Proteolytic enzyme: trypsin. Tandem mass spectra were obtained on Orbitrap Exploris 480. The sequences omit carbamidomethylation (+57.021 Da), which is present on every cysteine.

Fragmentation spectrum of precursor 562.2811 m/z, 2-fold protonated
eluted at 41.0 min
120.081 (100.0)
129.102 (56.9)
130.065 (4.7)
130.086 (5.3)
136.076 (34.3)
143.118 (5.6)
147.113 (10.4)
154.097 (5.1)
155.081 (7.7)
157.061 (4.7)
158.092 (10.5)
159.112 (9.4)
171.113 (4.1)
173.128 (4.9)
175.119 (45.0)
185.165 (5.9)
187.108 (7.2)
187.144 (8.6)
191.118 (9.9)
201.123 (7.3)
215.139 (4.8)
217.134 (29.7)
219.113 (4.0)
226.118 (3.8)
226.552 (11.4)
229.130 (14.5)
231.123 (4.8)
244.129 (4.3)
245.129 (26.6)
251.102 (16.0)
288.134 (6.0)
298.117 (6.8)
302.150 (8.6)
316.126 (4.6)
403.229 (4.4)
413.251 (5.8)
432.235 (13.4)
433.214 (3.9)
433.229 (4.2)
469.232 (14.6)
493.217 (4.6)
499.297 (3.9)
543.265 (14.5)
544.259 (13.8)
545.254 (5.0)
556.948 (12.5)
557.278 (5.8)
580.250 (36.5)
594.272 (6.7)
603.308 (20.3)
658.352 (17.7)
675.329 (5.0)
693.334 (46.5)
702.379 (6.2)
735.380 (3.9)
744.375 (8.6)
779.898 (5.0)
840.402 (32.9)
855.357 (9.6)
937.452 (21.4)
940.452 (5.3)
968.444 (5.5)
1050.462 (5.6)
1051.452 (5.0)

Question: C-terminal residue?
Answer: That is arginine (R).

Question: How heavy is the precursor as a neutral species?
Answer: 1122.548 Da, from (m/z − 1.00728) × 2.

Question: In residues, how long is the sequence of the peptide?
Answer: 10 residues in total.

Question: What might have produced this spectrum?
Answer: VSPFISCSAR - very high, 99%

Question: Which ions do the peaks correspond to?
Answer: 120.081 -> immonium F; 693.334 -> y6; 175.119 -> y1; 580.250 -> y5; 840.402 -> y7; 217.134 -> PF-28 internal; 245.129 -> PF internal; 937.452 -> y8; 469.232 -> y8^2; 229.130 -> y2-17; 158.092 -> y1-17; 159.112 -> a2; 201.123 -> IS internal; 187.108 -> b2; 675.329 -> y6-18; 173.128 -> IS-28 internal; 493.217 -> y4

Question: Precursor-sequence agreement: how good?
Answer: The calculated m/z is 562.2819, so the error is -1.4 ppm.

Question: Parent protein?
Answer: Ferrous iron transport protein B (Ferpe_0793, H9UBL6), residues 405 to 414.

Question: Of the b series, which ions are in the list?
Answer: b2.

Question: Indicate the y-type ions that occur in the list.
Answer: y1, y4, y5, y6, y7 and y8.